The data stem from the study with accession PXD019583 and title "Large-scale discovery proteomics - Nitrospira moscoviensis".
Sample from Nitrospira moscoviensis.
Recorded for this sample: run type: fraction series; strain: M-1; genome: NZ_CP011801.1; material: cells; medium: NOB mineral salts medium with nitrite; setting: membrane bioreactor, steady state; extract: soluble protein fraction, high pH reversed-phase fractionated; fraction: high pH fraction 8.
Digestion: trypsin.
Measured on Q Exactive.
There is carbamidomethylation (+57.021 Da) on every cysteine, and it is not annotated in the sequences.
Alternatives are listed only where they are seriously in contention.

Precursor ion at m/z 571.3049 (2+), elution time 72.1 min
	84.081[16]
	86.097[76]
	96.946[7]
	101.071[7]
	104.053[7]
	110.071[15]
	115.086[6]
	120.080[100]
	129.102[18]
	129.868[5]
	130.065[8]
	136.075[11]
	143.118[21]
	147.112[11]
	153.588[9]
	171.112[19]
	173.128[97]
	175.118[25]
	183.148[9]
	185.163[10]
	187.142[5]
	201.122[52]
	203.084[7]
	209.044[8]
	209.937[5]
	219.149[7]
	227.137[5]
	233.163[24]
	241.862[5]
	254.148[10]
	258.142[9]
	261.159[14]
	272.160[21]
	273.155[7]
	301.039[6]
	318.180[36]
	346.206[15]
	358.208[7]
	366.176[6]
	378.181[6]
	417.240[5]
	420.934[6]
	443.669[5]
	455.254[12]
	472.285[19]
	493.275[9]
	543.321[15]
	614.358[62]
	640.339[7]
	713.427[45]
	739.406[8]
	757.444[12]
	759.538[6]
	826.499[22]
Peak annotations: 147.112 = y1; 346.206 = y3; 493.275 = y4; 640.339 = y5; 739.406 = y6; 201.122 = b2; 272.160 = b3; 129.102 = y1-H2O; 258.142 = y2-NH3; 254.148 = b3-H2O; 173.128 = a2; 203.084 = int. AM; 378.181 = int. MVF; 84.081 = imm(K-NH3); 86.097 = imm(L/I); 101.071 = imm(Q); 104.053 = imm(M); 120.080 = imm(F)
First choice: SLAMVFFAQK
Certainty: 0.99
Modifications: none
Chemical formula: C54H84N12O13S
Bonds covered: 7 of 9
Measured neutral mass: 1140.595 Da
Order not shown by the fragments: S1-L2, A8-Q9